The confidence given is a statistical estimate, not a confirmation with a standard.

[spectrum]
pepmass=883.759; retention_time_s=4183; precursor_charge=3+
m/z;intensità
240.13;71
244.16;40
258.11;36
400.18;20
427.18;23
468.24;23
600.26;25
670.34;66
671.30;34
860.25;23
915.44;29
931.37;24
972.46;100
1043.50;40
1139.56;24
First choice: ADAAAAAEPAAVEPAAASAAGSSAPEAEPK
Reliability: good, 90%
Mods: none | Chemical formula: C111H177N31O44 | Bond coverage: 8 of 29 | Precursor neutral mass: 2648.255 Da | Order not fixed by the main ion series: A1-A3, A6-E8, P9-A19, S22-A24, P25-E28, P29-K30
Marked peaks:
  244.16 y2
  670.34 y6
  915.44 y9
  972.46 y10
  1043.50 y11
  258.11 b3
  400.18 b5
  671.30 b8
  240.13 PAA internal
  427.18 PEAE internal
  468.24 PAAVE internal

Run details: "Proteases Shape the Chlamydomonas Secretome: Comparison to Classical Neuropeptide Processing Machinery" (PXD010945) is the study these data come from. The biological material was derived from Chlamydomonas reinhardtii. Experimental condition: material: soluble secretome of mating gametes; extract: SDS-PAGE gel slice, tryptic digest. Peptides were produced with trypsin as the protease. What were the spectra measured on? Orbitrap Fusion.